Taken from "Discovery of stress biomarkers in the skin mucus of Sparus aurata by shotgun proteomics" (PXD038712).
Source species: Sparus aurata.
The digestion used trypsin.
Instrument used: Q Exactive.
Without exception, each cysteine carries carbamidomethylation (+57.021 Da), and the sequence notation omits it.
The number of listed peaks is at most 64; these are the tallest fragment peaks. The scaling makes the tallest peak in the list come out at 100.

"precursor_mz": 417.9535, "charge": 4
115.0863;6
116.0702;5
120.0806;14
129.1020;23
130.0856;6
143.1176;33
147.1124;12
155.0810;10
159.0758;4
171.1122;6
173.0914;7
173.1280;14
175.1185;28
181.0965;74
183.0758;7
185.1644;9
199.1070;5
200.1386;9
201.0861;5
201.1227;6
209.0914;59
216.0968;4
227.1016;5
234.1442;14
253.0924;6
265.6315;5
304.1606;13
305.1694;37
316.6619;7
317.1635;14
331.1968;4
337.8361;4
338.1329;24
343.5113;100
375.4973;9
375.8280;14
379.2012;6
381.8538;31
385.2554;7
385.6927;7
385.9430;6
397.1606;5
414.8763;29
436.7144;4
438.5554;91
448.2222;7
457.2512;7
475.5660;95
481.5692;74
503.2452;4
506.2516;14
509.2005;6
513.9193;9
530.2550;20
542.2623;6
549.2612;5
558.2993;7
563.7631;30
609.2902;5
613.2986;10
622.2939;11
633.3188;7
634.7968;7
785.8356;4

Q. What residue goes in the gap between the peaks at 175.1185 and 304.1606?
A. Spacing 129.0421 -> glutamate (E), residue mass 129.0426.

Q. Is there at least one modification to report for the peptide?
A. No, nothing to report.

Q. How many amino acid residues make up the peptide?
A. Residues: 14.

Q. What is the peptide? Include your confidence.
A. EPEAVDDRARPEER
Estimated confidence: near certain

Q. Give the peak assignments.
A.
143.1176 → internal AV-CO
171.1122 → internal AV
173.0914 → internal EA-CO
175.1185 → y1+
183.0758 → internal EA-H2O
199.1070 → a2+
201.0861 → internal EA
209.0914 → b2-H2O+
227.1016 → b2+
265.6315 → y4++
304.1606 → y2+
305.1694 → y7+++
338.1329 → b3-H2O+
343.5113 → y8+++
379.2012 → y6++
381.8538 → y9+++
385.6927 → y13++++
385.9430 → y13++++ isotope
414.8763 → y10+++
438.5554 → y11+++
457.2512 → y7++
481.5692 → y12+++
506.2516 → y8-NH3++
513.9193 → y13+++
530.2550 → y4+
563.7631 → y9-NH3++
613.2986 → y10-NH3++